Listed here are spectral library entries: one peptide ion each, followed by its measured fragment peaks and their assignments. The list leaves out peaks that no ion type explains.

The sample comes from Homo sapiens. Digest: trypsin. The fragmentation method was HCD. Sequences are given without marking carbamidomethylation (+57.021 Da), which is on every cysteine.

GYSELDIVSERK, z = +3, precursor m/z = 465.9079
102.055	14 = E immonium
129.102	43 = y1-18
130.086	16 = y1-17
136.076	100 = Y immonium
147.113	27 = y1
193.097	92 = a2
221.092	10 = b2
445.191	12 = int(SELD)
480.277	16 = y8^2+
519.287	38 = y4
588.319	19 = y10^2+
618.356	33 = y5
731.440	18 = y6
846.466	25 = y7
959.554	12 = y8
ID confidence: firm

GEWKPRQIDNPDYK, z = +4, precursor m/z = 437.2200
101.071	13 = Q immonium
102.055	18 = E immonium
129.102	100 = y1-18
130.086	36 = y1-17
136.076	38 = Y immonium
147.113	60 = y1
159.077	50 = a2
159.092	81 = W immonium
187.072	26 = b2
261.631	88 = y4^2+
310.176	75 = y2
425.201	25 = y3
441.732	13 = b7^2+
522.256	48 = y4
547.272	64 = b9-17^2+
555.788	39 = b9^2+
604.293	10 = b10-17^2+
610.331	45 = int(PRQID)
612.808	17 = b10^2+
724.374	26 = int(PRQIDN)
ID confidence: firm

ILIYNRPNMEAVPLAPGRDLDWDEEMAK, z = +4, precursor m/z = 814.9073
104.053	7 = M immonium
129.102	22 = y1-18
130.086	12 = y1-17
147.113	28 = y1
183.149	16 = int(PL-28)
199.180	100 = a2
211.144	15 = int(PL)
218.150	20 = y2
227.175	87 = b2
282.181	14 = int(PLA)
340.259	10 = b3
349.190	14 = y3
478.232	8 = y4
607.273	16 = y5
614.961	16 = y16^3+
622.826	10 = b10^2+
781.349	23 = y13^2+
816.867	22 = y14^2+
873.408	10 = y15^2+
908.379	16 = y7
918.768	11 = y24^3+
921.937	96 = y16^2+
973.129	50 = y25^3+
1010.823	86 = y26^3+
1048.514	19 = y27^3+
1315.680	13 = b11
1414.750	12 = b12
ID confidence: firm

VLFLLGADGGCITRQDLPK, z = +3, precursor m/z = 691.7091
120.081	48 = F immonium
129.102	16 = y1-18
130.086	4 = y1-17
147.112	15 = y1
171.112	3 = int(LG)
185.164	66 = a2
199.180	7 = int(LL-28)
213.159	74 = b2
226.155	19 = y2-18
227.175	5 = int(LL)
233.164	37 = int(LF-28)
244.165	100 = y2
261.159	41 = int(LF)
284.196	2 = int(LLG)
357.249	23 = y3
360.227	49 = b3
374.243	19 = int(LFL)
445.316	10 = a4
473.311	15 = b4
487.325	4 = int(LFLL)
501.239	3 = int(TRQD)
622.824	28 = y11^2+
680.336	13 = y12^2+
715.855	10 = y13^2+
735.358	3 = y14-18^2+
735.857	4 = y14-17^2+
744.365	98 = y14^2+
756.435	2 = y6
791.905	2 = y15-18^2+
792.405	3 = y15-18^2+ isotope
800.907	69 = y15^2+
840.450	2 = y7-17
857.452	30 = y16^2+
930.983	28 = y17^2+
970.563	3 = y8
1130.601	2 = y9
1487.724	5 = y14
ID confidence: firm